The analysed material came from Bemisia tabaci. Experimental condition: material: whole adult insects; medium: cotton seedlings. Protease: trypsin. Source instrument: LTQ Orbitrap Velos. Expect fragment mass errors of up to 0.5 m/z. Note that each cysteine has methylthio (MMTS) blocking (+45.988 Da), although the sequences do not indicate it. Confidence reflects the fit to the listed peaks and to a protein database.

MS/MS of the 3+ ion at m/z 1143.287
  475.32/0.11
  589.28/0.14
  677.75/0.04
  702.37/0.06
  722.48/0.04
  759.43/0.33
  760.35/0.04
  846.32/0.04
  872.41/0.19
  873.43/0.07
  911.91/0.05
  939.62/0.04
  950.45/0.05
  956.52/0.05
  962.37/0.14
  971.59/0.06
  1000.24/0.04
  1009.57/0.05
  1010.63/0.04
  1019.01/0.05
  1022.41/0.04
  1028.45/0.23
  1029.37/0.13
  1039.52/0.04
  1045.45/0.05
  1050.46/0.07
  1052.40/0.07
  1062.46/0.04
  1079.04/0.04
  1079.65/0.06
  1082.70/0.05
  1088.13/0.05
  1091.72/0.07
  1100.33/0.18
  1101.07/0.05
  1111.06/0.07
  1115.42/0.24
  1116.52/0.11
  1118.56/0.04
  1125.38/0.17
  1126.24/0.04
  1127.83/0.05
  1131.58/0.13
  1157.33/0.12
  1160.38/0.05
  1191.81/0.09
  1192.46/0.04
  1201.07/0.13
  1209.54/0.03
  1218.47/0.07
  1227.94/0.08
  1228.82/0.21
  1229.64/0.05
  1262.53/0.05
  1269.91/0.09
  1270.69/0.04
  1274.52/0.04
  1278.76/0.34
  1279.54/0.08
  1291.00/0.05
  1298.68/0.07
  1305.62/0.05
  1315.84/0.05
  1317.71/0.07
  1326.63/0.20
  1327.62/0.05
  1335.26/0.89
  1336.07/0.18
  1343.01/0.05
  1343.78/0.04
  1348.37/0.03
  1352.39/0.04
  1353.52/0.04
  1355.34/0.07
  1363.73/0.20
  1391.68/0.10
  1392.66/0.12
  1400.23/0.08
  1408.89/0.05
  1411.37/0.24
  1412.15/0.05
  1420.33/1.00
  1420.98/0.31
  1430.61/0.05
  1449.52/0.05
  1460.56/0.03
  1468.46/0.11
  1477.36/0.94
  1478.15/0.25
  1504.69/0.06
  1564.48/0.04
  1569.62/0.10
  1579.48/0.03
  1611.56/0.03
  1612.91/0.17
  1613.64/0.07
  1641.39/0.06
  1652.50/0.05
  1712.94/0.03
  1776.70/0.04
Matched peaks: 475.32 is y5, 589.28 is y6, 702.37 is y7, 759.43 is y8, 872.41 is y9, 971.59 is y10, 1028.45 is y11, 1115.42 is y12, 1228.82 is y13, 1391.68 is y14, 1504.69 is y15, 1564.48 is y31++, 722.48 is b8, 1039.52 is b11, 911.91 is b19++, 962.37 is b20++, 1019.01 is b21++, 1100.33 is b22++, 1157.33 is b23++, 1201.07 is b24++, 1278.76 is b26++, 1335.26 is b27++, 1363.73 is b28++, 1420.33 is b29++, 1477.36 is b30++, 1569.62 is b32++, 1612.91 is b33++, 1641.39 is b34++, 1191.81 is b24-H2O++, 1269.91 is b26-H2O++, 1411.37 is b29-H2O++, 1468.46 is b30-H2O++, 1326.63 is b27-NH3++ or b27-H2O++, 760.35 is y8 13C, 873.43 is y9 13C, 1029.37 is y11 13C, 1116.52 is y12 13C, 1229.64 is y13 13C
What it could be:
- SAAAPKPVGPYNQAVLSGNTLYISGVLGLNPSSGK (very strong, 99%)
Modified residues: none
Calculated mass: 3426.8147 Da
Intensity explained: 65%
Species: Bemisia tabaci
Observed mass: 3426.839 Da
Specificity: one end was not made by the enzyme
Order taken from the database: S1-A4, P5-V8, G9-Y11, N12-N19, P31-S32